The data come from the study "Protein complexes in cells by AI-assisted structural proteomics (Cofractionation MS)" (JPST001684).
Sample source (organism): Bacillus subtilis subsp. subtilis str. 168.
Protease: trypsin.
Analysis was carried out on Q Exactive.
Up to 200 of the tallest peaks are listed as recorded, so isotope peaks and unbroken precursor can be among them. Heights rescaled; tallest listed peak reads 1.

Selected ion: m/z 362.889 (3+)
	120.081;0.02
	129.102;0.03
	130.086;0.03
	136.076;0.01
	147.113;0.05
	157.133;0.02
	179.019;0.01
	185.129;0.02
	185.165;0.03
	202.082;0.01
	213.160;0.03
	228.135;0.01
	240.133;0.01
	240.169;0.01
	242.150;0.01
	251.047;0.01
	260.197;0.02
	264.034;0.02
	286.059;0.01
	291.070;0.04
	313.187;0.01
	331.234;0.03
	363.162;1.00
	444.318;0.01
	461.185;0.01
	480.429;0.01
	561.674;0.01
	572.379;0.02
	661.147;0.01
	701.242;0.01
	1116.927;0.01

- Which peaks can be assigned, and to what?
  147.113: y1
260.197: y2
331.234: y3
444.318: y4
572.379: y6
213.160: b2
129.102: y1-18
130.086: y1-17
185.165: a2
157.133: internal-AL-28
185.129: internal-AL
202.082: internal-NS
228.135: internal-LN
242.150: internal-GAL
313.187: internal-GALA

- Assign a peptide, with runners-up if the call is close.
  VLNSTGALALK
Conf.: confident, 99%

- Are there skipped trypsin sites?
  Missed cleavages: none.